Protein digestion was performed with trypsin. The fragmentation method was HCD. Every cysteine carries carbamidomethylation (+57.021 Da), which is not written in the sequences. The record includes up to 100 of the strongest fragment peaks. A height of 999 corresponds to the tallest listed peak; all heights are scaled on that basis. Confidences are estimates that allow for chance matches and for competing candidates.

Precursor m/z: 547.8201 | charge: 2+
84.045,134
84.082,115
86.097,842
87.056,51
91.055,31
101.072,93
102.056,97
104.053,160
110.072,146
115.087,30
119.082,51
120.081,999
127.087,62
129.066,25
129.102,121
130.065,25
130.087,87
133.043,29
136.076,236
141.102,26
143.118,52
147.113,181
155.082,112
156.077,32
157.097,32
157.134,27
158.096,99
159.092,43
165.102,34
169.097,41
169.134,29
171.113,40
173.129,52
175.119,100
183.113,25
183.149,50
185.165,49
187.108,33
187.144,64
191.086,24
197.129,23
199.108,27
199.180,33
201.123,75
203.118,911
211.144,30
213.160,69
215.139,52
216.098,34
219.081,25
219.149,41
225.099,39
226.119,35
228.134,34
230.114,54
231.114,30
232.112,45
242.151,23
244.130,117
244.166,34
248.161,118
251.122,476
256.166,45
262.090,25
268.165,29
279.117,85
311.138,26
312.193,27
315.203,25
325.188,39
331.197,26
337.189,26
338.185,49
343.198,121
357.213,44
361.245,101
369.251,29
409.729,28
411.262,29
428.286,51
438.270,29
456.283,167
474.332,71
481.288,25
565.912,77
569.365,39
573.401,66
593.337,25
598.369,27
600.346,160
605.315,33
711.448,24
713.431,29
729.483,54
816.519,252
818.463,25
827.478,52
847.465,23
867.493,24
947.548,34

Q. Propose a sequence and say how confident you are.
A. FMSGVVLITK (99%)

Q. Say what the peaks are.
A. immonium K-NH3 (84.082), immonium L/I (86.097), immonium M (104.053), immonium F (120.081), y1-H2O+ (129.102), y1-NH3+ (130.087), y1+ (147.113), int. GV (157.097), int. VL-CO (185.165), int. IT-CO (187.144), int. MS-CO (191.086), int. IT-H2O (197.129), int. VL (213.160), int. IT (215.139), int. MS (219.081), int. SGV-H2O (226.119), int. SGV (244.130), y2+ (248.161), a2+ (251.122), int. GVV (256.166), b2+ (279.117), int. SGVV (343.198), y3+ (361.245), int. GVVL (369.251), y4+ (474.332), y5+ (573.401), y7+ (729.483), y8+ (816.519), b8+ (847.465), y9+ (947.548)

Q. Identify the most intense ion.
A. The signal at m/z 120.081 is annotated immonium F: the immonium ion of phenylalanine.

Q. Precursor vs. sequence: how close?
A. theoretical_mz=547.8176; error=+4.6 ppm.